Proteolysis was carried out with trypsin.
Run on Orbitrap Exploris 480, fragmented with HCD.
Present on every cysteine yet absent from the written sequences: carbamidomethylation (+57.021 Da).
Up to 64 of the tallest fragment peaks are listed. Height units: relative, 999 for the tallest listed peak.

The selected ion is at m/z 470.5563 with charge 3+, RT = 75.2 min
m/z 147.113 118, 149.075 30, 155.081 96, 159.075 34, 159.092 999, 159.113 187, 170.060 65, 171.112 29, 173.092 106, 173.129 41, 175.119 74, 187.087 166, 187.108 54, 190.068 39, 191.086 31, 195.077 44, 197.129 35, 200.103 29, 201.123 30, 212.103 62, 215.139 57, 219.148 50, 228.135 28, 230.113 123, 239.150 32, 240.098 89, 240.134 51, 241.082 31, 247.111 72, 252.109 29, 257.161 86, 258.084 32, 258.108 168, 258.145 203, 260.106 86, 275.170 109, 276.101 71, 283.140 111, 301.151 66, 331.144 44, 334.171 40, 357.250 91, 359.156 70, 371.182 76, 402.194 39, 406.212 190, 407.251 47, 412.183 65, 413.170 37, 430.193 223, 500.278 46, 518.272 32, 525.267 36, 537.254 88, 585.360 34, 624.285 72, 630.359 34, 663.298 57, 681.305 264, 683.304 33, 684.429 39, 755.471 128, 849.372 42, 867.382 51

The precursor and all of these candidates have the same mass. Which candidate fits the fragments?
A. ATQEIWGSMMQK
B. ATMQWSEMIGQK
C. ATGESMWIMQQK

Candidate A. Ion types: b and y; matched: 10 for A, 3 for B and 5 for C.

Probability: 99%
Ion assignments:
  147.11 y1
  155.08 b2-H2O
  159.09 immonium W
  173.09 b2
  212.10 TQ-H2O internal
  230.11 TQ internal
  240.10 QE-H2O internal
  257.16 y2-H2O
  258.11 QE internal
  258.15 y2-NH3
  260.11 MQ internal
  275.17 y2
  276.10 GSM internal
  283.14 b3-H2O
  301.15 b3
  359.16 TQE internal
  406.21 y3
  412.18 b4-H2O
  413.17 b4-NH3
  430.19 b4
  525.27 b5-H2O
  537.25 y4
  624.29 y5
  663.30 y6-H2O
  681.31 y6
  849.37 y7-H2O
  867.38 y7
Probable second peptide in the scan: SVAVLDPLK (2+), giving b2 187.11, y3 357.25, y5 585.36, y6 684.43, y7 755.47